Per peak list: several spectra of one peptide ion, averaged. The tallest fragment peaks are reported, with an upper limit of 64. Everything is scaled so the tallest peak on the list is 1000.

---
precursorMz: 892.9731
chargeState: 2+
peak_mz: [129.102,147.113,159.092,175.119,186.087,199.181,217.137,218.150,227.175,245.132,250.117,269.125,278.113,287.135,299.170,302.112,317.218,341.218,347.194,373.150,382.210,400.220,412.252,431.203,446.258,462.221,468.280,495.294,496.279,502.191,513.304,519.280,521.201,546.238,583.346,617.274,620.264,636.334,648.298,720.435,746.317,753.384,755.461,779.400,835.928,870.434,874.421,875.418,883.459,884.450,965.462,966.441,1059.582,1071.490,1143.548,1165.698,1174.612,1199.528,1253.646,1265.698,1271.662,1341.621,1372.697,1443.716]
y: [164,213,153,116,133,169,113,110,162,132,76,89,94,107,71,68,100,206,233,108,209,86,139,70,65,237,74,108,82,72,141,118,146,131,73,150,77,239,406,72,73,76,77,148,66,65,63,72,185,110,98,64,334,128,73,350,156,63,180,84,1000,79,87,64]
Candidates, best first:
* LLN[Deamidated]ATPN[Deamidated]GVIRN[Deamidated]SDVAK [99%]
Modifications: deamidation on N3, deamidation on N7 and deamidation on N12; Elemental formula: C76H129N21O28; Residues whose order the peaks leave open: N3-A4, G8-N12, S13-D14
Fragment matches: [(1271.662, "y12"), (1059.582, "y10"), (636.334, "y12²⁺"), (147.113, "y1"), (1253.646, "y12-H2O"), (199.181, "a2"), (129.102, "y1-H2O"), (227.175, "b2"), (1174.612, "y11"), (617.274, "y6-NH3"), (519.280, "y5"), (218.150, "y2"), (317.218, "y3"), (1372.697, "y13"), (496.279, "b5-H2O")]

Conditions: The analysed material came from Escherichia coli. Peptide fragmentation: HCD.